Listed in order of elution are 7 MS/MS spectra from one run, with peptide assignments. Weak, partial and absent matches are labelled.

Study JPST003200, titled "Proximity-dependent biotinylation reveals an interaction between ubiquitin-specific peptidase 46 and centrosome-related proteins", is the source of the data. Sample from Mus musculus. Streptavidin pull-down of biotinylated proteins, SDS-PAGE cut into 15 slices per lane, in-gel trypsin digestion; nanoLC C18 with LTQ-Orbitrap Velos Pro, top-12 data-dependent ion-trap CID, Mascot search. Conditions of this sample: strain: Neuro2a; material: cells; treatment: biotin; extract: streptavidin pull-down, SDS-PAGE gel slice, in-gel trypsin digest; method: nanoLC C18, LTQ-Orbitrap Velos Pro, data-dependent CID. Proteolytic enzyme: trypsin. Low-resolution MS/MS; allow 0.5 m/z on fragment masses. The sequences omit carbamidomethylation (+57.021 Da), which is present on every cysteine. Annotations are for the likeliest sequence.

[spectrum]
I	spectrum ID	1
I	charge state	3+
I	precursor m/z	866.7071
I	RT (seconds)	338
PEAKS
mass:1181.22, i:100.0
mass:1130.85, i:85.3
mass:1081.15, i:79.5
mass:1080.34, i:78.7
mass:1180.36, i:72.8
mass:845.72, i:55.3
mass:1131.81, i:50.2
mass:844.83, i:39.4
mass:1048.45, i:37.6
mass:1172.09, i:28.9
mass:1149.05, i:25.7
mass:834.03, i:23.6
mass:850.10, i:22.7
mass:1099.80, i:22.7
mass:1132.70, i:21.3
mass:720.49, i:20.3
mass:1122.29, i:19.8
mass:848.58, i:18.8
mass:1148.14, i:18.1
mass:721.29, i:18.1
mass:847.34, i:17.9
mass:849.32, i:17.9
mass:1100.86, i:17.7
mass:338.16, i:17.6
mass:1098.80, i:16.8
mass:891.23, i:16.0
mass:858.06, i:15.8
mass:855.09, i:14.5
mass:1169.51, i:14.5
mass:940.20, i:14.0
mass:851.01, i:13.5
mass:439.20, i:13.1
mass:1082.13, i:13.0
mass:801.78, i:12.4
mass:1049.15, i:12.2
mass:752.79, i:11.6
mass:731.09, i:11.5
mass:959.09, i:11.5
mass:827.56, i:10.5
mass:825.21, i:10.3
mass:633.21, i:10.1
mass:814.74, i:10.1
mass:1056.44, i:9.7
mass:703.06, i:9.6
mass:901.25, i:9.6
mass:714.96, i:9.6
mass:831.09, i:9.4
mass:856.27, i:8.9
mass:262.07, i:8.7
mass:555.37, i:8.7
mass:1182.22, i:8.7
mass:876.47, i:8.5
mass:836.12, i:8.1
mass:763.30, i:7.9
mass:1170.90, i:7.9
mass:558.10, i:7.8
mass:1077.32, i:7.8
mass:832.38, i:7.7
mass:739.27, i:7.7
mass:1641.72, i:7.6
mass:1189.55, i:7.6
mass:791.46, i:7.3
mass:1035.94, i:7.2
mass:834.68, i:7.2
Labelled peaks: 262.07 is y2 +SR, 633.21 is y6, 720.49 is y7 +S, 1169.51 is y11, 901.25 is y16²⁺, 1080.34 is y19²⁺ +PM(+15.99)D, 1130.85 is y20²⁺ +T, 1180.36 is y21²⁺ +V, 338.16 is b3 +THV, 439.20 is b4 +T, 1056.44 is b9, 940.20 is b16²⁺
Hits:
1) THVTPM(+15.99)DEEEN(+0.98)EVNHVSGGQESR [possible]
2) THVTPM(+15.99)DEEENEVN(+0.98)HVSGGQESR [unlikely]
3) THVTPM(+15.99)DEEENEVNHVSGGQ(+0.98)ESR [unlikely]
The site of the modification is ambiguous.
Precursor neutral mass: 2597.099 Da

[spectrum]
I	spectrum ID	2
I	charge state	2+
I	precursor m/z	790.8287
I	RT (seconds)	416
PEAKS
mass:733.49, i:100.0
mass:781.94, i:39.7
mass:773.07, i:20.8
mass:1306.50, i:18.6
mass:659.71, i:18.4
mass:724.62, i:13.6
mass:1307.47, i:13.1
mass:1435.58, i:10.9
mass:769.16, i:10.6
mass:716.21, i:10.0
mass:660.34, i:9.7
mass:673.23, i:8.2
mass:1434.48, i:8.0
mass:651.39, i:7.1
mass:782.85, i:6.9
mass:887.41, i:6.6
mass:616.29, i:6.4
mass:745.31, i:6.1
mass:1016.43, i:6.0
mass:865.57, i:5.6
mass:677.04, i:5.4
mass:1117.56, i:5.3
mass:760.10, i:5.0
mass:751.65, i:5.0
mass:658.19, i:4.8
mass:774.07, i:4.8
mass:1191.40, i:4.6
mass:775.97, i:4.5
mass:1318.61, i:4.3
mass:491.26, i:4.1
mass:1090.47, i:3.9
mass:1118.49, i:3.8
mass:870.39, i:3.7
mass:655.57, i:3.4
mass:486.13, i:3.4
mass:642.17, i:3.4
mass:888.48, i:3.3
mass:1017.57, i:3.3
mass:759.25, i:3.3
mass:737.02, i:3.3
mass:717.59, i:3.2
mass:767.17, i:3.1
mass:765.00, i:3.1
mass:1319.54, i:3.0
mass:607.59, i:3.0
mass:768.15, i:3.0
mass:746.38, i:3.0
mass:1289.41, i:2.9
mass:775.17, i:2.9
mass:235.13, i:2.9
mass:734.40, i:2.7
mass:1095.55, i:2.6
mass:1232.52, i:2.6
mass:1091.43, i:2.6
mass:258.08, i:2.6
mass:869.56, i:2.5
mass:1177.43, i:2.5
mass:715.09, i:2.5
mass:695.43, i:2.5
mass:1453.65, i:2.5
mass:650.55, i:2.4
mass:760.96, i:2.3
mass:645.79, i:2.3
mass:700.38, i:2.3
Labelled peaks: 491.26 is y4, 651.39 is y5 +C, 865.57 is y7 +TL, 1016.43 is y8 +E(+21.98), 1117.56 is y9 +T, 616.29 is y10²⁺ +N, 1318.61 is y11 +S, 659.71 is y11²⁺, 733.49 is y12²⁺ +F, 716.21 is b6, 1090.47 is b9 +TLC, 1177.43 is b10 +S, 1306.50 is b11 +E, 1434.48 is b12 +Q, 258.08 is y2-NH3, 724.62 is y12-H2O²⁺, 1289.41 is b11-NH3, 235.13 is a2, 781.94 is precursor-H2O²⁺, 1017.57 is y8 M+1, 1091.43 is b9 M+1, 1118.49 is y9 M+1, 1307.47 is b11 M+1, 1319.54 is y11 M+1
Hits:
1) DFSNTETLCSEQK + a sodium ion in place of a proton (+21.982 Da) (site open) [probable]
Protein: Ubiquitin carboxyl-terminal hydrolase 46 (Usp46, P62069)
Precursor neutral mass: 1579.643 Da

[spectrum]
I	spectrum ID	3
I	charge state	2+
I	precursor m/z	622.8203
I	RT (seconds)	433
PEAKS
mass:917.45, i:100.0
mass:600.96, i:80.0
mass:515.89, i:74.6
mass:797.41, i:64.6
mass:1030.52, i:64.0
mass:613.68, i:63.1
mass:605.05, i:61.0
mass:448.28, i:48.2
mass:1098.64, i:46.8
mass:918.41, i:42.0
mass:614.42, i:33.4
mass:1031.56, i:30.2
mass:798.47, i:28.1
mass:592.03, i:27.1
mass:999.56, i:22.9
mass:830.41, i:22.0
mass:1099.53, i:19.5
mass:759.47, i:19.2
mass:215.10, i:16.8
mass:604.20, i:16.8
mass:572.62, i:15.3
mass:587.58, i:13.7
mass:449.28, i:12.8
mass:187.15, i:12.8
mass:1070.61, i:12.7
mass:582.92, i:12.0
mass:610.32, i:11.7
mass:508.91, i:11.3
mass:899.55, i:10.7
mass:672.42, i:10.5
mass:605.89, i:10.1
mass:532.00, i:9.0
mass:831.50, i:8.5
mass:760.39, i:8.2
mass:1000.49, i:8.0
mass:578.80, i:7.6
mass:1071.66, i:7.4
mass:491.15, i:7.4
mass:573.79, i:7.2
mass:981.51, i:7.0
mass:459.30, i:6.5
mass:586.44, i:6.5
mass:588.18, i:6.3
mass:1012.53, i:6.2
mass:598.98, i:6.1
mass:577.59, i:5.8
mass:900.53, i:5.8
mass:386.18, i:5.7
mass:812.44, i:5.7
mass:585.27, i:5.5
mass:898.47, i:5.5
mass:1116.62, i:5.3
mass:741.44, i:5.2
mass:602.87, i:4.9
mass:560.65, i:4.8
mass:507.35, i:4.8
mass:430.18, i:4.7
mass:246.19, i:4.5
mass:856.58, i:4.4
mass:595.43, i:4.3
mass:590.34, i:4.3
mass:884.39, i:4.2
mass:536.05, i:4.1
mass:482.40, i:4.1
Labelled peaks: 246.19 is y2 +VK, 448.28 is y4 +TT, 585.27 is y5 +D(+21.98), 672.42 is y6 +S, 759.47 is y7 +S, 830.41 is y8 +A, 917.45 is y9 +S, 459.30 is y9²⁺, 1030.52 is y10 +I, 515.89 is y10²⁺, 572.62 is y11²⁺ +L, 215.10 is b2 +TL, 797.41 is b8, 898.47 is b9 +T, 999.56 is b10 +T, 1098.64 is b11 +V, 741.44 is y7-H2O, 812.44 is y8-H2O, 1012.53 is y10-H2O, 981.51 is b10-H2O, 187.15 is a2, 1070.61 is a11, 613.68 is precursor-H2O²⁺, 449.28 is y4 M+1, 760.39 is y7 M+1, 798.47 is b8 M+1, 831.50 is y8 M+1, 918.41 is y9 M+1, 1000.49 is b10 M+1, 1031.56 is y10 M+1, 1099.53 is b11 M+1
Hits:
1) TLISASSDTTVK with a sodium ion in place of a proton (+21.982 Da); the site is not settled [probable]
Protein: WD repeat-containing protein 48 (Wdr48, Q8BH57)
Precursor neutral mass: 1243.626 Da

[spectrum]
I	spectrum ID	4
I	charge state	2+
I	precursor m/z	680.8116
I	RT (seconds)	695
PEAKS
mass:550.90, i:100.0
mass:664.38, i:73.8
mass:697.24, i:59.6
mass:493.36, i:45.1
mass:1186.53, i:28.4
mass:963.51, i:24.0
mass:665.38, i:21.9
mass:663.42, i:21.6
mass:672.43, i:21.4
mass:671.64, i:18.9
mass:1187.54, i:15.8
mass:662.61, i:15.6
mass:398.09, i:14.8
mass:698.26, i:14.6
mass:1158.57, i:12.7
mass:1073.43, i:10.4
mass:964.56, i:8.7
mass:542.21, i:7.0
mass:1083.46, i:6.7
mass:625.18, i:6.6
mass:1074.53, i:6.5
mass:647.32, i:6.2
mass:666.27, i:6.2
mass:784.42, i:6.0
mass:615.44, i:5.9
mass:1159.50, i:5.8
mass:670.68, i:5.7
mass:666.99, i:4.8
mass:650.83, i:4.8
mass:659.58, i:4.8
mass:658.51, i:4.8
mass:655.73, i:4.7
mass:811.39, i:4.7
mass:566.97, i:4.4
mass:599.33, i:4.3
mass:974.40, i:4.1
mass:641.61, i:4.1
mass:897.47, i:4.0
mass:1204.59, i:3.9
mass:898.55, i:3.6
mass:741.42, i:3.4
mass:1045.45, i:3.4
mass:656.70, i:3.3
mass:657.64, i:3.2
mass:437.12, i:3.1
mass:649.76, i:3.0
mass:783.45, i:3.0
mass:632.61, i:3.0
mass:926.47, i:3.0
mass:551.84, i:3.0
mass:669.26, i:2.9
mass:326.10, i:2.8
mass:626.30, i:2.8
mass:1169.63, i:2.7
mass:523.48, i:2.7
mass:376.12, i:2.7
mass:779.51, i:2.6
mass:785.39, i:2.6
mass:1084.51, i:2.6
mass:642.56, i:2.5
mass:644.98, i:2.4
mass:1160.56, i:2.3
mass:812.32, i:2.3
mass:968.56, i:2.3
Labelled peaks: 664.38 is y5, 779.51 is y6 +D, 963.51 is y8 +AL, 398.09 is b3 +ME(+21.98)D, 697.24 is b6 +ALD, 811.39 is b7 +N, 974.40 is b8 +Y, 1073.43 is b9 +V, 1186.53 is b10 +I, 647.32 is y5-NH3, 669.26 is a6, 1045.45 is a9, 1158.57 is a10, 671.64 is precursor-H2O²⁺, 665.38 is y5 M+1, 698.26 is b6 M+1, 812.32 is b7 M+1, 964.56 is y8 M+1, 1074.53 is b9 M+1, 1187.54 is b10 M+1
Hits:
1) MEDALDNYVIR with a sodium ion in place of a proton (+21.982 Da) (unlocalised) [probable]
Protein: Propionyl-CoA carboxylase alpha chain, mitochondrial (Pcca, Q91ZA3)
Precursor neutral mass: 1359.609 Da

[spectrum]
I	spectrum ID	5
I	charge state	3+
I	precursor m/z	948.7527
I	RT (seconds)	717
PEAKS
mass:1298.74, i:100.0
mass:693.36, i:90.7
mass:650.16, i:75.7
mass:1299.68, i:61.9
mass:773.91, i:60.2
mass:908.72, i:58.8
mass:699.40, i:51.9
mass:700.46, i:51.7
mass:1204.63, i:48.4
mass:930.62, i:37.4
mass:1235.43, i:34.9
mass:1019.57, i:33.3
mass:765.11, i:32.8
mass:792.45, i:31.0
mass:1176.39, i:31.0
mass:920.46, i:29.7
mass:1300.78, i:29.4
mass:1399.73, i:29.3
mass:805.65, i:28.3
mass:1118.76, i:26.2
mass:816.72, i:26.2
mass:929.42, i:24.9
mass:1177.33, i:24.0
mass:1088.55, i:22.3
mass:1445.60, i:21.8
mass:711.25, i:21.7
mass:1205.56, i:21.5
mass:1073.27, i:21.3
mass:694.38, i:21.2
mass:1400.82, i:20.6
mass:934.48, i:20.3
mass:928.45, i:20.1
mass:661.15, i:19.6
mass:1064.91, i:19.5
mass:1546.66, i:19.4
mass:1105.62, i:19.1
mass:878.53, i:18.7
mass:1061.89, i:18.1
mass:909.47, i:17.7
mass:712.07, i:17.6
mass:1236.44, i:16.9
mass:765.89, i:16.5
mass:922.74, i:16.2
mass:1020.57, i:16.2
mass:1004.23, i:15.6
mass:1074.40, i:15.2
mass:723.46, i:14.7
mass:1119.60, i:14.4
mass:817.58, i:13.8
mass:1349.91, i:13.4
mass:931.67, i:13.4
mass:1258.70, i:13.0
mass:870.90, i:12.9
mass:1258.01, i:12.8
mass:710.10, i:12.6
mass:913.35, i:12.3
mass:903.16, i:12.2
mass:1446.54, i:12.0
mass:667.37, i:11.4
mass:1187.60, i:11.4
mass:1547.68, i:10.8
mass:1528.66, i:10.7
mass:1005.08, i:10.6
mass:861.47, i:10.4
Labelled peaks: 699.40 is y6, 928.45 is y8 +TQ, 1088.55 is y9 +C, 1298.74 is y11 +PL, 650.16 is y11²⁺, 1399.73 is y12 +T, 805.65 is y14²⁺ +PI, 913.35 is y16²⁺ +TN, 1118.76 is y19²⁺ +ND(+21.98)C, 1176.39 is y20²⁺ +D, 1235.43 is b11, 1445.60 is b13 +PI, 723.46 is b13²⁺, 1546.66 is b14 +T, 773.91 is b14²⁺, 1349.91 is b24²⁺, 1236.44 is b11 M+1, 1299.68 is y11 M+1, 1400.82 is y12 M+1, 1446.54 is b13 M+1, 1547.68 is b14 M+1
Hits:
1) ASGDYDNDCTNPITPLCTQPDQVIK with a sodium ion in place of a proton (+21.982 Da) (unlocalised) [possible]
Precursor neutral mass: 2843.236 Da

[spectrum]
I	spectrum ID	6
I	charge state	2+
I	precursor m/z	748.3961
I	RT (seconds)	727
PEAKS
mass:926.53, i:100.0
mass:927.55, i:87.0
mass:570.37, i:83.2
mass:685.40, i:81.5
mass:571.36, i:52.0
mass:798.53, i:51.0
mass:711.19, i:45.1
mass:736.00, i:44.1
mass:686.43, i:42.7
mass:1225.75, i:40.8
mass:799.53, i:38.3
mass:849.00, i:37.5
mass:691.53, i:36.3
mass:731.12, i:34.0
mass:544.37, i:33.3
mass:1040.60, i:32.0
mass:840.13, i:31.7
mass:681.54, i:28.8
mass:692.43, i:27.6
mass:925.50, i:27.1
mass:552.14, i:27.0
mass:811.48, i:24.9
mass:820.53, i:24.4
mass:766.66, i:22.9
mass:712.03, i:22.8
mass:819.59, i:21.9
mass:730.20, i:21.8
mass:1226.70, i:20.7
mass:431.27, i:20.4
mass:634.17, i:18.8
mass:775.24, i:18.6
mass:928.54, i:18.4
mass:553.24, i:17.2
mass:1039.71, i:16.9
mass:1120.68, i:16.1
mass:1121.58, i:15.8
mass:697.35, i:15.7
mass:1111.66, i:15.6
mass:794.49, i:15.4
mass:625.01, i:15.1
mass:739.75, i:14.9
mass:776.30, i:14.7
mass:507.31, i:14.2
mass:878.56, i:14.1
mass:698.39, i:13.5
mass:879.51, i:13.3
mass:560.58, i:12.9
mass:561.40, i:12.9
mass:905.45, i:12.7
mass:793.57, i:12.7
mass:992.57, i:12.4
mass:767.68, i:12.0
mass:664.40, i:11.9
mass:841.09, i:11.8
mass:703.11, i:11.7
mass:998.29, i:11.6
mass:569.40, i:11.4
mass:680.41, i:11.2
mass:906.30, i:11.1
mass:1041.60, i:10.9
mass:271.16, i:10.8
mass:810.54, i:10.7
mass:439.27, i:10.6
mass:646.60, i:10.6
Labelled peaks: 570.37 is y5, 685.40 is y6 +D, 798.53 is y7 +L, 927.55 is y8 +Q(+0.98), 1040.60 is y9 +L, 1111.66 is y10 +A, 1225.75 is y11 +N, 691.53 is y13²⁺ +GV, 271.16 is b3 +NGV, 569.40 is b6 +NAL, 811.48 is b8 +Q(+0.98)L, 926.53 is b9 +D, 439.27 is b5-NH3, 680.41 is b7-H2O, 793.57 is b8-H2O, 794.49 is b8-NH3, 686.43 is y6 M+1, 928.54 is y8 M+1, 1041.60 is y9 M+1, 1226.70 is y11 M+1
Hits:
1) NGVNALQ(+0.98)LDPALNR [probable]
2) NGVNALQLDPALN(+0.98)R [unlikely]
The site of the modification is ambiguous.
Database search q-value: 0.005
Protein: WD repeat-containing protein 48 (Wdr48, Q8BH57)
Precursor neutral mass: 1494.778 Da

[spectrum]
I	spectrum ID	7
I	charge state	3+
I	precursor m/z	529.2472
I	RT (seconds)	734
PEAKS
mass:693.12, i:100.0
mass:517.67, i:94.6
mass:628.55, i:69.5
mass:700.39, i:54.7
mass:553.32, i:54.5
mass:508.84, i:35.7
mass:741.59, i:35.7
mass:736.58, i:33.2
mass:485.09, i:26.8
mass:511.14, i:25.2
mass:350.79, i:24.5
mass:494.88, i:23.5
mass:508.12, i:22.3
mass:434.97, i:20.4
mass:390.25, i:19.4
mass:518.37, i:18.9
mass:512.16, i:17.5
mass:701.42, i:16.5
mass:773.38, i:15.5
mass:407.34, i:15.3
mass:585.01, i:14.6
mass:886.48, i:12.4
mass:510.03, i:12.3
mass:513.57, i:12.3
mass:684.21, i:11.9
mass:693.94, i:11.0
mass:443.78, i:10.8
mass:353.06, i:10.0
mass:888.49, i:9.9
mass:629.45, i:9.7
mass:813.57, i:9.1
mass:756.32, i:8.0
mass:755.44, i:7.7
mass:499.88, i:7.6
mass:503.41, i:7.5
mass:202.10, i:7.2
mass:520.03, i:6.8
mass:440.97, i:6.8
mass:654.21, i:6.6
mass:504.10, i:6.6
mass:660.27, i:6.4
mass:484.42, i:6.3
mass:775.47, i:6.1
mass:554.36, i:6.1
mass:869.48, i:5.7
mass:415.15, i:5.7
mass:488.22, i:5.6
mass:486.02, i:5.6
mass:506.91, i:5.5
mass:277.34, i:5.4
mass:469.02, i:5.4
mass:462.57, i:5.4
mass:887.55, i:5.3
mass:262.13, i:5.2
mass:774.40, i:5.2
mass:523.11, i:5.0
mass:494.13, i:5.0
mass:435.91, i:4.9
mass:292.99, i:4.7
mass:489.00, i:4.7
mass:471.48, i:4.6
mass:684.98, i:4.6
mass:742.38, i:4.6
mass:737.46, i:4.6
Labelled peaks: 262.13 is y2 +SR, 390.25 is y3 +Q, 553.32 is y4 +Y, 700.39 is y5 +F, 350.79 is y5²⁺, 813.57 is y6 +L, 407.34 is y6²⁺, 693.12 is y11²⁺, 736.58 is y12²⁺ +S, 202.10 is b2 +NS, 353.06 is b3 +E(+21.98), 660.27 is b6 +SGY, 773.38 is b7 +I, 886.48 is b8 +L, 443.78 is b8²⁺, 517.67 is b9²⁺ +F, 756.32 is b7-NH3, 434.97 is b8-H2O²⁺, 554.36 is y4 M+1, 701.42 is y5 M+1, 774.40 is b7 M+1, 887.55 is b8 M+1
Hits:
1) NSESGYILFYQSR with a sodium ion in place of a proton (+21.982 Da); the site is not settled [probable]
Precursor neutral mass: 1584.720 Da